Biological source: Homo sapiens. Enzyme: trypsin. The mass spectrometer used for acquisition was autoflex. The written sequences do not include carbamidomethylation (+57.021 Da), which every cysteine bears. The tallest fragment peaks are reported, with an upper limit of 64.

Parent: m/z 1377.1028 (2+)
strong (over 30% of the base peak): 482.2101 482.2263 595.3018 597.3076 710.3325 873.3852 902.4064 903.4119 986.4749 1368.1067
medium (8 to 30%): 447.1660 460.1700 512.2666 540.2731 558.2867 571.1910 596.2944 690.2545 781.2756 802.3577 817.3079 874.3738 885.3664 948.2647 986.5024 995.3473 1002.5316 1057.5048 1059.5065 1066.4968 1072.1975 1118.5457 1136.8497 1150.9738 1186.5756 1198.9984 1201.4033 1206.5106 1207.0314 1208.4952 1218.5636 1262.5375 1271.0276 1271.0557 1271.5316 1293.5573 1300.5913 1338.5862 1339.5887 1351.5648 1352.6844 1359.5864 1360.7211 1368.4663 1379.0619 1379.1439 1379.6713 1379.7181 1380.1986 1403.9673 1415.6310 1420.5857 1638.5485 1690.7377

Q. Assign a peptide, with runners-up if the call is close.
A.
1. LVENTDETYCIDNEALYDICFR, 0.99

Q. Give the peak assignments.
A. 460.1700: internal ENTD; 482.2101: y3; 540.2731: b5-NH3; 595.3018: y4; 710.3325: y5; 873.3852: y6; 885.3664: b8-NH3; 902.4064: b8; 986.4749: y7; 1057.5048: y8; 1186.5756: y9; 1206.5106: y19^2; 1208.4952: b10-NH3; 1262.5375: y20-NH3^2; 1271.0276: y20^2; 1271.5316: y20^2 isotope; 1300.5913: y10; 1338.5862: b11; 1339.5887: b11 isotope; 1368.1067: p-H2O^2; 1415.6310: y11

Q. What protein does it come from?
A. Tubulin beta-3 chain (TUBB3, Q13509), residues 192 to 213; it is shared, with other genes numbering 5.

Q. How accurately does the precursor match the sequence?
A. Taking 1377.1071 as the calculated m/z, the error equals -3.1 ppm.

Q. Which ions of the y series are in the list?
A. y3, y4, y5, y6, y7, y8, y9, y10, y11, y19 and y20.

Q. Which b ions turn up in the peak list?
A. b8 and b11.